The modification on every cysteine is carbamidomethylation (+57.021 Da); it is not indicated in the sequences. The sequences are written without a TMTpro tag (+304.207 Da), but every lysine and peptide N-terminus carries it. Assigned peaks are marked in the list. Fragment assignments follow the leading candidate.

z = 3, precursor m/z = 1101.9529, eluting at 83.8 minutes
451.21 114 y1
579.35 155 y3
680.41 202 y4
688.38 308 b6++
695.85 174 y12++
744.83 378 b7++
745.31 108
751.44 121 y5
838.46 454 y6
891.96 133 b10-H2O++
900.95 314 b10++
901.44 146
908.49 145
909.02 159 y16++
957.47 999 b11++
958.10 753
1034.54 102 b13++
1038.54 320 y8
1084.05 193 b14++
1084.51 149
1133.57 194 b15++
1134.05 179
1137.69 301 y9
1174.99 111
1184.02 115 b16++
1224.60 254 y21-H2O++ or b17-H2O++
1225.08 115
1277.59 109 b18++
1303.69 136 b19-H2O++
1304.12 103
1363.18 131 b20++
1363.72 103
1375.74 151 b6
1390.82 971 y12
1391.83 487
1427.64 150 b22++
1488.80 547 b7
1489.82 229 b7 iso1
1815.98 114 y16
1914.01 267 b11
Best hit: TKDCFDIPSQLPGVVTVSATGAK (99%)
PTMs: only the fixed ones | Error: +0.1 ppm | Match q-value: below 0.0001 | Measured neutral mass: 3302.837 Da | Residues the ladder does not order: T1-D6, P8-Q10, P12-G13, G21-A22

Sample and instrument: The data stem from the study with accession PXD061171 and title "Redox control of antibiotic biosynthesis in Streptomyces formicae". Sample origin: Streptomyces formicae. The sample: material: whole-cell biomass; medium: SFM agar; time: 5 days growth. Digested with trypsin. Spectra were recorded on Orbitrap Eclipse using CID fragmentation. Low-resolution MS/MS; allow 0.5 m/z on fragment masses.